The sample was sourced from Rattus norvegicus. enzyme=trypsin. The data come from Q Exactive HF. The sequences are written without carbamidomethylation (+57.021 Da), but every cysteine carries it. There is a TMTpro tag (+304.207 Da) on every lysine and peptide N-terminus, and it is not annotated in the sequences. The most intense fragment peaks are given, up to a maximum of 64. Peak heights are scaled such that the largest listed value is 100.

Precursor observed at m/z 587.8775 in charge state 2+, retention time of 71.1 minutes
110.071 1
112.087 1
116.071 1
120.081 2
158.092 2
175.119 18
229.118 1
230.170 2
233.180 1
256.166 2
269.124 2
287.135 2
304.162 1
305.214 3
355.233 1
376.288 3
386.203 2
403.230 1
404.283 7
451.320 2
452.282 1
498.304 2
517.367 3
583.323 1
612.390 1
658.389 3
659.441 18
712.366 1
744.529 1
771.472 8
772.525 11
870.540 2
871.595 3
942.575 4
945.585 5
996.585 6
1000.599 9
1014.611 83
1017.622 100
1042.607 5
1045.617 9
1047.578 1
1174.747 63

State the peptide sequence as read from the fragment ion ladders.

The neutral mass is 1173.740 Da for the 2+ precursor at m/z 587.8775.

Series: y; read from: C-terminus; start: water plus a proton (19.018):
y1 175.119: +156.101 = R
y2 304.162: +129.043 = E
y3 403.230: +99.068 = V
y? 658.389: +255.159 = a gap (could be R + V, in either order)
y? 771.472: +113.083 = L/I
Remainder from the last y ion to MH+: 403.28 = V with the terminal +304.21

From a start of one proton (1.007), the b ions read from the N-terminal end:
b1 404.283: +403.276 = V with the terminal +304.21
b2 517.367: +113.084 = L/I
b4 659.441: +142.074 = perhaps A + A
b5 772.525: +113.084 = L/I
b6 871.595: +99.070 = V
Delta (MH+ - H2O - last b): 285.14 = a gap (could be E + R, or V + W, in either order)

These singly charged ions give only part of the sequence: VL[142.074]LVER. Leu and Ile weigh the same, so both are written L.

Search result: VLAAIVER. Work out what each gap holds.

The gap of 142.074 is AA, calculated 142.074.
The whole peptide comes to 1173.741 Da, against 1173.740 measured.

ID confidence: confident
Annotated peaks: 175.12 (y1); 304.16 (y2); 403.23 (y3); 658.39 (y6); 771.47 (y7); 404.28 (b1); 517.37 (b2); 659.44 (b4); 772.53 (b5); 871.60 (b6); 158.09 (y1-NH3); 287.14 (y2-NH3); 386.20 (y3-NH3); 498.30 (y4-H2O); 376.29 (a1); 744.53 (a5); 1174.75 (prec); 256.17 (int LAA); 355.23 (int AAIV); 112.09 (R-NH3 immonium); 305.21 (whole tag)